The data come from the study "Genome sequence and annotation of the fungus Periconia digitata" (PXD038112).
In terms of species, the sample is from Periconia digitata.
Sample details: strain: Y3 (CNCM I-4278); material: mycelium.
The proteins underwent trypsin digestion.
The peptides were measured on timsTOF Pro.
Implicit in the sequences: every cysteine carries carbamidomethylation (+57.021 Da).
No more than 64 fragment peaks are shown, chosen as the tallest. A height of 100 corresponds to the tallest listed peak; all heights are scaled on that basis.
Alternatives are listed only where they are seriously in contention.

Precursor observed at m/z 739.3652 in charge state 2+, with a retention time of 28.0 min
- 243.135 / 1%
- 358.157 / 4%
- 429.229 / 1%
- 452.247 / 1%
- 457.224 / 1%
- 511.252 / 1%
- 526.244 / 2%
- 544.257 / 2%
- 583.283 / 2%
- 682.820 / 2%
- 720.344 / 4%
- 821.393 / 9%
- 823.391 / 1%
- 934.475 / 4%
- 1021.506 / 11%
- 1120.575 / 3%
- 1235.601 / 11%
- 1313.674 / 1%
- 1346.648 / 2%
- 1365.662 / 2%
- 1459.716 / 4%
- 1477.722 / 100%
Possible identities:
1. LEDVSITHMTFGK, 0.99
Mods: none | Elemental formula: C65H104N16O21S | Calculated mass: 1476.7283 Da | Mass error: -8.4 ppm | Backbone bonds with an ion: 9 of 12 | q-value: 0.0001 | Taxon: Periconia digitata | Precursor neutral mass: 1476.716 Da | Specificity: one end was not made by the enzyme | Stretches of unproven order: T10-K13
Assignments: 452.247 y4; 583.283 y5 +M; 720.344 y6 +H; 821.393 y7 +T; 934.475 y8 +I; 1021.506 y9 +S; 511.252 y9^2; 1120.575 y10 +V; 1235.601 y11 +D; 682.820 y12^2 +E; 243.135 b2 +LE; 358.157 b3 +D; 457.224 b4 +V; 544.257 b5 +S; 526.244 b5-H2O; 429.229 a4; 1477.722 p